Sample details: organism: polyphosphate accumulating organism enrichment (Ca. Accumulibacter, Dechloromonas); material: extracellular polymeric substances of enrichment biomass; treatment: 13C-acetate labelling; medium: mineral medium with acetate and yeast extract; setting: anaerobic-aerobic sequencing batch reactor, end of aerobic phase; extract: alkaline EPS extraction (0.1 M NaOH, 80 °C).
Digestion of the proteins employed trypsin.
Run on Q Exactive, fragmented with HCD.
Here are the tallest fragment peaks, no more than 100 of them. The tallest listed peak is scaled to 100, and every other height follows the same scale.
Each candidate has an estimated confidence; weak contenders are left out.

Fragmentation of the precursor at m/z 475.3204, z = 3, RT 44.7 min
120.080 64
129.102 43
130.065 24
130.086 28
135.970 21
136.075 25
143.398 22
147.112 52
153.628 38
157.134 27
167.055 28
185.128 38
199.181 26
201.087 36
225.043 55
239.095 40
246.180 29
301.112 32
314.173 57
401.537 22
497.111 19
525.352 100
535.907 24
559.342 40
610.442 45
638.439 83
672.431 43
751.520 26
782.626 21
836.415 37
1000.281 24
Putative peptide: RVVLGLILAELVK isolated at M+1 [99%]
Modified residues: none
Formula: C67H123N17O16
Theoretical neutral mass: 1421.9334 Da
Matched intensity: 52%
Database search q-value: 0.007
Precursor neutral mass: 1422.939 Da (M+1 peak)
Explained peaks: y1 at 147.112, y2 at 246.180, y5 at 559.342, y6 at 672.431, b5 at 525.352, b6 at 638.439, b7 at 751.520, y1-H2O at 129.102, y1-NH3 at 130.086, b2-NH3²⁺ at 120.080, a6 at 610.442, internal LAE at 314.173